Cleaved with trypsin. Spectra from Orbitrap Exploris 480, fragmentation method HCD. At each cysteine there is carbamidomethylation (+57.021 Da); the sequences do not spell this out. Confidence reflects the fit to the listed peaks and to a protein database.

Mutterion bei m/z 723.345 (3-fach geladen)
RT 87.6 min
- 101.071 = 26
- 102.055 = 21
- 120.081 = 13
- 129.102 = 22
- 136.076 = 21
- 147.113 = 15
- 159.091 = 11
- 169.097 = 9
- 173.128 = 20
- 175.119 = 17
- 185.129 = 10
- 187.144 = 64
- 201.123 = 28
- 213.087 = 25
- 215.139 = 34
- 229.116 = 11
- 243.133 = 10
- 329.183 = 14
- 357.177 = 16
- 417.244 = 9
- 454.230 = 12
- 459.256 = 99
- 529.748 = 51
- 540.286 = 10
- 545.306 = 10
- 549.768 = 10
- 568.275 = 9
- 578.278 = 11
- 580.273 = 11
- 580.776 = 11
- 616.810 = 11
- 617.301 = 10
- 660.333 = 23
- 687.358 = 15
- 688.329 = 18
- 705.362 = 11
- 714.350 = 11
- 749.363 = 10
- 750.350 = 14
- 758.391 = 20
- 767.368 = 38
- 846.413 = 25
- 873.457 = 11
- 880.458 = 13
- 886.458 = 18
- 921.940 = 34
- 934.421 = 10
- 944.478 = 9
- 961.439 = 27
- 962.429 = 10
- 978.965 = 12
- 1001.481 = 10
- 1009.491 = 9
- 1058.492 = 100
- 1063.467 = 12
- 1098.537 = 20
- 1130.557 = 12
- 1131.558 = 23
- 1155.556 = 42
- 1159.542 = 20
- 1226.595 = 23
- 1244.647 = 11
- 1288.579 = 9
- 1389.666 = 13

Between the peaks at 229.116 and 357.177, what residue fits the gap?
The gap amounts to 128.061; the matching residue is glutamine (Q) at residue mass 128.059.

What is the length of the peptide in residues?
Residues: 21.

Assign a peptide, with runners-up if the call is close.
IDQAGGPGALETPDWDQAAQK - 99%

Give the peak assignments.
y1 = 147.11, y4 = 417.24, y5 = 545.31, y6 = 660.33, y7 = 846.41, y8 = 961.44, y9 = 1058.49, y9++ = 529.75, y10 = 1159.54, y10++ = 580.27, y11 = 1288.58, b2 = 229.12, b3 = 357.18, b9 = 767.37, b10 = 880.46, b11 = 1009.49, y1-H2O = 129.10, b9-H2O = 749.36, b9-NH3 = 750.35, a2 = 201.12, a3 = 329.18, imm. Q = 101.07, imm. E = 102.06, imm. W = 159.09, y10++ iso1 = 580.78

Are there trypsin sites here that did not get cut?
No missed cleavages.

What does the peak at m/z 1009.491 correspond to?
The ion observed at m/z 1009.491 is b11. It represents the first 11 residues (IDQAGGPGALE), charge 1+.